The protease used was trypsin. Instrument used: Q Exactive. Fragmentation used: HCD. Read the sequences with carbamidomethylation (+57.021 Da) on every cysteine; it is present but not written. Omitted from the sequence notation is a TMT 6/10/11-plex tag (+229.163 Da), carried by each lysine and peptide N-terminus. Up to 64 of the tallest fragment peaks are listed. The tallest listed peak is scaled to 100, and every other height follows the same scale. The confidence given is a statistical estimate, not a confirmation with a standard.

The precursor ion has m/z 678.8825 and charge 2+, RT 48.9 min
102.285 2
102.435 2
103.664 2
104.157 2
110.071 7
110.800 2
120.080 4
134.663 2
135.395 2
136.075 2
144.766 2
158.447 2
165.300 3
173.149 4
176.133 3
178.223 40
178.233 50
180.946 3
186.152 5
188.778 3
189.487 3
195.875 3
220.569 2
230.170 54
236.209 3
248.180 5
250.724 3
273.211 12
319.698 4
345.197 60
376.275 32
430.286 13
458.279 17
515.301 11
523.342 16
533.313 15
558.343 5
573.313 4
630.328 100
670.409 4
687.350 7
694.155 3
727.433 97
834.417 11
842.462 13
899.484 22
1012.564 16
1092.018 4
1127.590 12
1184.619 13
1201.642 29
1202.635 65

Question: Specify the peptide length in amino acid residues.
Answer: Its length is 8 residues.

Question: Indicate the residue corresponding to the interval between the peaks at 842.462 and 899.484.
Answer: gap=57.022; residue=glycine (G); residue mass=57.021

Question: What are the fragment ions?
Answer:
mz,ion
376.275,y_1 +K
523.342,y_2 +F
670.409,y_3 +F
727.433,y_4 +G
842.462,y_5 +N[+0.9840]
899.484,y_6 +G
1012.564,y_7 +L
345.197,b_1 +D
458.279,b_2 +L
515.301,b_3 +G
630.328,b_4 +N[+0.9840]
687.350,b_5 +G
834.417,b_6 +F
430.286,a_2
120.080,immonium F
230.170,intact tag

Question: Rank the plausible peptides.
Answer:
1. DLGN[+0.9840]GFFK	high

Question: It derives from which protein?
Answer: RNA polymerase II-associated protein 3 (Rpap3, Q68FQ7), residues 287 to 294.

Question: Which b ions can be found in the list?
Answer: b1, b2, b3, b4, b5 and b6.

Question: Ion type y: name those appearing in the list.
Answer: y1, y2, y3, y4, y5, y6 and y7.

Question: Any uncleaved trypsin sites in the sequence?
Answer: Zero missed sites.